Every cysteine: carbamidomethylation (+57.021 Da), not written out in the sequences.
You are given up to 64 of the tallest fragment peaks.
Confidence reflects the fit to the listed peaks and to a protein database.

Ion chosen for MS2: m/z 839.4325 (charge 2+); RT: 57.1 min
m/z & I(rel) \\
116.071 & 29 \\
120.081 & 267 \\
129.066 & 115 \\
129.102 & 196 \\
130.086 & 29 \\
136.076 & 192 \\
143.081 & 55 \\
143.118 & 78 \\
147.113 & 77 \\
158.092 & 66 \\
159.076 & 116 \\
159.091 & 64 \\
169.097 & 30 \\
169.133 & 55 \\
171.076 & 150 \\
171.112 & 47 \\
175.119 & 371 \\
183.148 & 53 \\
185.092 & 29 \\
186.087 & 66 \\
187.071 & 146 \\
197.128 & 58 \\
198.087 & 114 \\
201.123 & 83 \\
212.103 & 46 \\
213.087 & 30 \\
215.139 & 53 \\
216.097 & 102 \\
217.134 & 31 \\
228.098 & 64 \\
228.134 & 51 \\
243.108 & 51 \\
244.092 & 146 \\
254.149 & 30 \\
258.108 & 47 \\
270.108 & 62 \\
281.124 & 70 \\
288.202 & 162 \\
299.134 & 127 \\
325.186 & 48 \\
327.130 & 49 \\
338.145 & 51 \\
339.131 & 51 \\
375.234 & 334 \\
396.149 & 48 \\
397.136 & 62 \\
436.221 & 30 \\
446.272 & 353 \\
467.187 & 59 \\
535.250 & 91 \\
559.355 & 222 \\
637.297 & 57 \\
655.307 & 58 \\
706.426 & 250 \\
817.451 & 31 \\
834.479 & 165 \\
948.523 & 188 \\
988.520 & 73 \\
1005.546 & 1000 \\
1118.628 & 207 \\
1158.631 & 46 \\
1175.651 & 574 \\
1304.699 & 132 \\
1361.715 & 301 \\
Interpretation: GASTGEGLGNQFLASIR (very strong, 99%)
PTMs: none | Formula: C71H116N22O25 | Calculated mass: 1676.8482 Da | Precursor mass error: +1.3 ppm | Cleavages seen: 15 of 16 | Protein match: Obg-like ATPase homolog (PTTT1_LOCUS25621, A0A8J9T6V9) | Position in protein: 39-55 | Protein's organism: Phaeodactylum tricornutum | Residues the ladder does not order: G1-A2
What each peak is: Imm-F at 120.08, b2 at 129.07, internal GL-CO at 143.12, y1-NH3 at 158.09, internal AS at 159.08, internal GL at 171.11, y1 at 175.12, internal GE at 187.07, b3-H2O at 198.09, internal SI at 201.12, b3 at 216.10, internal GLG at 228.13, internal NQ at 243.11, internal GEG at 244.09, y2 at 288.20, b4-H2O at 299.13, y3 at 375.23, y4 at 446.27, y5 at 559.36, b8-H2O at 655.31, y6 at 706.43, y7-NH3 at 817.45, y7 at 834.48, y8 at 948.52, y9-NH3 at 988.52, y9 at 1005.55, y10 at 1118.63, y11-NH3 at 1158.63, y11 at 1175.65, y12 at 1304.70, y13 at 1361.72

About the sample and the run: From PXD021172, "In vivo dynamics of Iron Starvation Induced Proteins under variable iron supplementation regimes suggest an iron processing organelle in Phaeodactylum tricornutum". Origin (species): Phaeodactylum tricornutum. Recorded for this sample: material: cells. The protease here was trypsin. Spectra from Q Exactive Plus.